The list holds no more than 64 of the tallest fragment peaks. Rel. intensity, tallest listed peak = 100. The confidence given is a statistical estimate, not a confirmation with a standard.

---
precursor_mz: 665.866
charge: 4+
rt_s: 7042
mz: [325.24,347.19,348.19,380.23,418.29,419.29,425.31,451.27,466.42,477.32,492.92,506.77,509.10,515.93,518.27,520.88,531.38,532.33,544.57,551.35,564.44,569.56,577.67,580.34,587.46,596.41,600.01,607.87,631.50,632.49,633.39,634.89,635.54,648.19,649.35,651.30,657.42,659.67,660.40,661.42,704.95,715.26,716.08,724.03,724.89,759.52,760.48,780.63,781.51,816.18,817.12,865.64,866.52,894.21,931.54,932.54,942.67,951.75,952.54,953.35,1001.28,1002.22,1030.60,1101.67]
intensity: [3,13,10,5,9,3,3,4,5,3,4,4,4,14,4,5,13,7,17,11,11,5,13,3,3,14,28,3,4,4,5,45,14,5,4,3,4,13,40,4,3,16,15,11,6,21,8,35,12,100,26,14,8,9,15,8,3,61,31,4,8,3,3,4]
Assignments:
418.29: b1
419.29: b1+i
515.93: b7^2
531.38: b2
544.57: y15^3
551.35: b8^2
577.67: y16^3
587.46: y5
631.50: y11^2
632.49: a3
634.89: y18^3
659.67: y12^2
660.40: b3
661.42: b3+i
724.03: y13^2
759.52: b4
760.48: b4+i
780.63: y14^2
816.18: y15^2
865.64: y16^2
894.21: y17^2
931.54: b6
932.54: b6+i
951.75: y18^2
1001.28: y19^2
1030.60: b7
1101.67: b8
Peptide candidates:
- (tmtpro)-LLEVN(deam)GVALQGAEHHEAVEALR (probable, 95%)
Molecular formula: C110[13C]7H191N31[15N]2O37; Theoretical neutral mass: 2659.4254 Da; Cleavages seen: 12 of 21; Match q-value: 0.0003; Protein match: Protein scribble homolog (SCRIB, Q14160); Residues: 780-801; Order not fixed by the main ion series: A12-A17, V18-R22

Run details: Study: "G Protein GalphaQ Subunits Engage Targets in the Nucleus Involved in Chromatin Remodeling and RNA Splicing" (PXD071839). Sampled organism(s): Homo sapiens. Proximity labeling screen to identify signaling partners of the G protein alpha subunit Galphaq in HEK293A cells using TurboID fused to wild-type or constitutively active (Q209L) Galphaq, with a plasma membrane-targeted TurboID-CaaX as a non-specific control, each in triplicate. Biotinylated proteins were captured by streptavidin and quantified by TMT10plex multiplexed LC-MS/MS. The sample: strain: HEK293A; material: cells; extract: streptavidin pulldown of biotinylated proteins; multiplexed conditions: Galphaq(Q209L)-TurboID, Galphaq(wild type)-TurboID, TurboID-CaaX control. The proteins underwent trypsin digestion. Spectra were recorded on Orbitrap Fusion using CID fragmentation. Fragments were measured at unit resolution, so match them within 0.5 m/z.